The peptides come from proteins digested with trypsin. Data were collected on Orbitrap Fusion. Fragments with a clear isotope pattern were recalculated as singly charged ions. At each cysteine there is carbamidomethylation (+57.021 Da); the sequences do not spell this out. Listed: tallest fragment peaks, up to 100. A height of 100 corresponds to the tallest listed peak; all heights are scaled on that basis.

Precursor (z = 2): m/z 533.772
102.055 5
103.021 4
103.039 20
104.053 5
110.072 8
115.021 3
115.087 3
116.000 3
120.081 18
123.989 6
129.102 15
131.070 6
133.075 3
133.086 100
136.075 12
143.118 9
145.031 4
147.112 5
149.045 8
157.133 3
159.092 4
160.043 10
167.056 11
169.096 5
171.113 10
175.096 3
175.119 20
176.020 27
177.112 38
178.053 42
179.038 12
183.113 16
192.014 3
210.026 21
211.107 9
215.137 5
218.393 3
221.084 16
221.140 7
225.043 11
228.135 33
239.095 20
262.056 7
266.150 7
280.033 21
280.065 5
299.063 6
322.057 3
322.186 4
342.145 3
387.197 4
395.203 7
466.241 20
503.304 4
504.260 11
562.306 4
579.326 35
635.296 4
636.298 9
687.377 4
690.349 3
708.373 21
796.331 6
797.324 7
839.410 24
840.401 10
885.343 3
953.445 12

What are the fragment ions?
y(5)	579.326
b(2)	228.135
y(7)	839.410
y(6)	708.373
y(1)	175.119
y(4)	466.241
y(8)	953.445
immonium Y	136.075
b(2)-NH3	211.107
y(3)	395.203
immonium M	104.053
immonium E	102.055
b(3)-NH3	342.145

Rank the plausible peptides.
LNMELAGYR (confidence 99%)

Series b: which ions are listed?
b2.

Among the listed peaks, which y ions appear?
y1, y3, y4, y5, y6, y7 and y8.